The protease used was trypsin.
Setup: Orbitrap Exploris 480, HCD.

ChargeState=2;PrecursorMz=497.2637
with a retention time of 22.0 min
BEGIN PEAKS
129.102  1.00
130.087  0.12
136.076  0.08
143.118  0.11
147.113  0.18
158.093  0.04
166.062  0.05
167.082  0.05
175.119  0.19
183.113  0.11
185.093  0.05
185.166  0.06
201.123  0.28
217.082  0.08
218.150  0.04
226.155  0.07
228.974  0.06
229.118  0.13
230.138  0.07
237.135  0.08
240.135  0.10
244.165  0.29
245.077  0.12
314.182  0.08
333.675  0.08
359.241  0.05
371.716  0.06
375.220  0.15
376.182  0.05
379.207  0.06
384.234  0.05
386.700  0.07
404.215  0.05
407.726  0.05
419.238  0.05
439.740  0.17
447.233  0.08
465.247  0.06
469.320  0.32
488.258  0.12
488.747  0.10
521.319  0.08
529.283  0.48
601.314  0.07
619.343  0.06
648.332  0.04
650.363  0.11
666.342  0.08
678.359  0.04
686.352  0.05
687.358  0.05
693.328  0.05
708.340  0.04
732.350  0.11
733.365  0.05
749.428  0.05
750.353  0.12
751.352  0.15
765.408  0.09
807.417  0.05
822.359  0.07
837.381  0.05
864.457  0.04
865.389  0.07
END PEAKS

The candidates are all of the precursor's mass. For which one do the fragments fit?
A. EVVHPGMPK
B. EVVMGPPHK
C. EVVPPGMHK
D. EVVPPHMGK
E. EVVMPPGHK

EVVHPGMPK, option A. b and y ions matched in the spectrum: 9 for A, 5 for B, 5 for C, 5 for D and 5 for E.

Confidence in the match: secure, 99%
Annotation: 147.113 (y1) | 244.165 (y2) | 529.283 (y5) | 666.342 (y6) | 333.675 (y6^2+) | 765.408 (y7) | 229.118 (b2) | 465.247 (b4) | 750.353 (b7) | 129.102 (y1-H2O) | 130.087 (y1-NH3) | 226.155 (y2-H2O) | 447.233 (b4-H2O) | 601.314 (b6-H2O) | 732.350 (b7-H2O) | 201.123 (a2) | 488.258 (prec-H2O^2+) | 488.747 (prec-NH3^2+)